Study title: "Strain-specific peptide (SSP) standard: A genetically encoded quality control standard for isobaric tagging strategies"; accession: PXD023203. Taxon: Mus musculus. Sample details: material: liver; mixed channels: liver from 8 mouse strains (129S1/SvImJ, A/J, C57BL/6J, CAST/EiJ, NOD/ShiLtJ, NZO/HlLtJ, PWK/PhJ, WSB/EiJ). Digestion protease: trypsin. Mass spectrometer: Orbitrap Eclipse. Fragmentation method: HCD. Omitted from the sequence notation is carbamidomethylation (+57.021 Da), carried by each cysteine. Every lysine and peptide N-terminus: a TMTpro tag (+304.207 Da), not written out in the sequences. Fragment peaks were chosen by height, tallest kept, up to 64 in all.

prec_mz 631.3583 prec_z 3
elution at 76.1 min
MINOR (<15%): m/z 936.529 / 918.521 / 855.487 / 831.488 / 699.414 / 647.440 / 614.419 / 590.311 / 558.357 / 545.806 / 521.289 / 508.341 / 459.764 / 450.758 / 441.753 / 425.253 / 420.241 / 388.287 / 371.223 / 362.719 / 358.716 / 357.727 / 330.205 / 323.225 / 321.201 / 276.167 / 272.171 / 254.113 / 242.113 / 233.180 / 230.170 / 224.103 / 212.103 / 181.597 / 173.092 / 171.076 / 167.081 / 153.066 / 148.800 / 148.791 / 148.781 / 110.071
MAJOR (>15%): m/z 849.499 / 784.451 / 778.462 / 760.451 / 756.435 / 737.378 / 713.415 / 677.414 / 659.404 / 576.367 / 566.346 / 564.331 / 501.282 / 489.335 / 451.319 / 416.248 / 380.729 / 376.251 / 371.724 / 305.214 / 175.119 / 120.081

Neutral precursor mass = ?
Neutral mass = 3 × (m/z − 1.00728) = 1891.053 Da.

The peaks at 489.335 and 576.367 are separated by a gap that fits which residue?
A gap of 87.032 fits serine (S), residue mass 87.032.

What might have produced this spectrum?
ALSTTASTAAFDK
Match probability: 0.99
Alternative assignments: none

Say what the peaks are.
[(120.08, "immonium F"), (173.09, "int(TA)"), (305.21, "tag ion"), (376.25, "b1"), (451.32, "y1"), (489.34, "b2"), (558.36, "b3-H2O"), (566.35, "y2"), (576.37, "b3"), (659.40, "b4-H2O"), (677.41, "b4"), (713.42, "y3"), (760.45, "b5-H2O"), (778.46, "b5"), (784.45, "y4"), (831.49, "b6-H2O"), (849.50, "b6"), (855.49, "y5"), (918.52, "b7-H2O"), (936.53, "b7")]

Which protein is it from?
Selenocysteine-specific elongation factor (Eefsec, Q9JHW4), residues 26 to 38.

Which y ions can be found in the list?
y1, y2, y3, y4 and y5.